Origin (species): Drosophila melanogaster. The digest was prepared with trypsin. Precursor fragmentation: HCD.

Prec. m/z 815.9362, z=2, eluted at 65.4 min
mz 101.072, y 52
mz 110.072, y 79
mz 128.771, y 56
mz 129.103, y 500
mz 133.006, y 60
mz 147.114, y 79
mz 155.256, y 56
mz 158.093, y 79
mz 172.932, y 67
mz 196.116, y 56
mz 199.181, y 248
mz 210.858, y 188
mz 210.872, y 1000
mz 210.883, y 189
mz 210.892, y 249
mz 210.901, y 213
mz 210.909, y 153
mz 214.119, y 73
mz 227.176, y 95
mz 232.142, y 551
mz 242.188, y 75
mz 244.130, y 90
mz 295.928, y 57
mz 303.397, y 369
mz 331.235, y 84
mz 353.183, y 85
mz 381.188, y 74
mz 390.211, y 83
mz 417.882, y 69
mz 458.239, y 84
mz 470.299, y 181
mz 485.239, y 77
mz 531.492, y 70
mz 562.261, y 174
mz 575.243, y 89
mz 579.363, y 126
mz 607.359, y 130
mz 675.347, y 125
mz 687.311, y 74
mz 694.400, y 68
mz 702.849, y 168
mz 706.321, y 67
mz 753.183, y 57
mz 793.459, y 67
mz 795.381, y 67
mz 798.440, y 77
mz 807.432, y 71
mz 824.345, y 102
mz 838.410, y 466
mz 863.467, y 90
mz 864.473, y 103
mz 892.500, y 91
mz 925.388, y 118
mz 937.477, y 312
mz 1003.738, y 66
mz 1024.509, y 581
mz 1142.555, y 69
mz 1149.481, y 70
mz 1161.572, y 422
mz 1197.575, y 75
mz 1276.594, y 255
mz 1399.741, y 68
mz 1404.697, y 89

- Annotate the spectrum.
  232.14 is y(2) | 562.26 is y(5) | 675.35 is y(6) | 838.41 is y(7) | 937.48 is y(8) | 1024.51 is y(9) | 1161.57 is y(10) | 1276.59 is y(11) | 1404.70 is y(12) | 702.85 is y(12)²⁺ | 227.18 is b(2) | 470.30 is b(4) | 607.36 is b(5) | 793.46 is b(7) | 1399.74 is b(12) | 158.09 is y(1)-NH3 | 199.18 is a(2) | 579.36 is a(5) | 242.19 is int IK | 244.13 is int KD | 381.19 is int KDH | 110.07 is imm H

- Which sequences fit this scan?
  1) LIKDHSVYLTNDGR, firm